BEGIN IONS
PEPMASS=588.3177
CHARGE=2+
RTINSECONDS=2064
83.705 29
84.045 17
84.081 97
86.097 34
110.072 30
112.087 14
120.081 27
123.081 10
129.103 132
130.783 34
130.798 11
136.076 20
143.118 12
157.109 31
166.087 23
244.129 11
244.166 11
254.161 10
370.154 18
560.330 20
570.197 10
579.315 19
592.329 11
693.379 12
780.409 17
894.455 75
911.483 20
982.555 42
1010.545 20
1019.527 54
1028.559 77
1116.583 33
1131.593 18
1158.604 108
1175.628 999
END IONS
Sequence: RPQRATSNVF
Conf.: probable, 90%
Elemental formula: C50H82N18O15
Bond coverage: 4 of 9
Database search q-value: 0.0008
Neutral mass: 1174.621 Da
Fragment ions: 84.045 [immonium Q-17]; 112.087 [immonium R-17]; 120.081 [immonium F]; 166.087 [y1]; 254.161 [b2]; 579.315 [precursor-18^2]; 592.329 [b5-17]; 693.379 [b6-17]; 780.409 [b7-17]; 894.455 [b8-17]; 911.483 [b8]; 982.555 [a9]; 1010.545 [b9]; 1019.527 [y9]; 1175.628 [precursor]

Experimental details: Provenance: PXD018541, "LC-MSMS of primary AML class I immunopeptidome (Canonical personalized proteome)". Source species: Homo sapiens. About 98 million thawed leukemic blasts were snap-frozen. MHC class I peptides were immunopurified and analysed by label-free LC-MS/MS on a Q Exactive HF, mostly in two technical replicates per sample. Sample conditions: material: leukemic blasts; clinical group: acute myeloid leukemia; extract: MHC class I peptides. Measurement was carried out with no protease digestion. Instrument for these spectra: Q Exactive HF.